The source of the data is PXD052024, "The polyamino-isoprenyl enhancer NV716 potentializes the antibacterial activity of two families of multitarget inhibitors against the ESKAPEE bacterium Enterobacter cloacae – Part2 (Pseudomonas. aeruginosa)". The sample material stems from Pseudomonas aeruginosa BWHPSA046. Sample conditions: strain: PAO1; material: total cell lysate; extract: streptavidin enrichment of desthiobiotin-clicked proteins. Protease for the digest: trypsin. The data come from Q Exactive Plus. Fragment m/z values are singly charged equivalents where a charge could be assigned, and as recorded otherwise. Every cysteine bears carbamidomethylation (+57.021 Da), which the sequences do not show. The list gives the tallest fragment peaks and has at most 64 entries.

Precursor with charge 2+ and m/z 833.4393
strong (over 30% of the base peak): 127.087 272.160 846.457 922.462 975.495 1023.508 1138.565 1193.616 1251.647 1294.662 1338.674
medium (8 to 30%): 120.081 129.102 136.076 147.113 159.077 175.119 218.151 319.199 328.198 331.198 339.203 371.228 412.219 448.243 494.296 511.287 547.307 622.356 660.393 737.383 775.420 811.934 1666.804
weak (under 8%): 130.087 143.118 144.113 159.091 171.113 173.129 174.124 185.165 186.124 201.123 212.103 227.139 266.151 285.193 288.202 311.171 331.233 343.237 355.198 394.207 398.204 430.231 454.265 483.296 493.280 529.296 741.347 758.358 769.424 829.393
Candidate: VGK(+43.01)SLYEADLVETAK [fairly confident, 90%]
Modified residues: carbamylation on K3
Mass error: +1.2 ppm
Bond coverage: 12 of 14
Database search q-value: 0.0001
Organism: Pseudomonas aeruginosa
Identified fragments: a(2) (129.102) | y(1)-NH3 (130.087) | immonium Y (136.076) | y(1) (147.113) | y(2)-NH3 (201.123) | y(2) (218.151) | b(3)-NH3 (311.171) | y(3) (319.199) | b(3) (328.198) | b(4)-NH3 (398.204) | y(4)-H2O (430.231) | y(4) (448.243) | b(5)-NH3 (511.287) | y(5)-H2O (529.296) | y(5) (547.307) | y(6) (660.393) | y(7) (775.420) | y(8) (846.457) | y(9) (975.495) | y(10) (1138.565) | y(11) (1251.647) | y(12) (1338.674)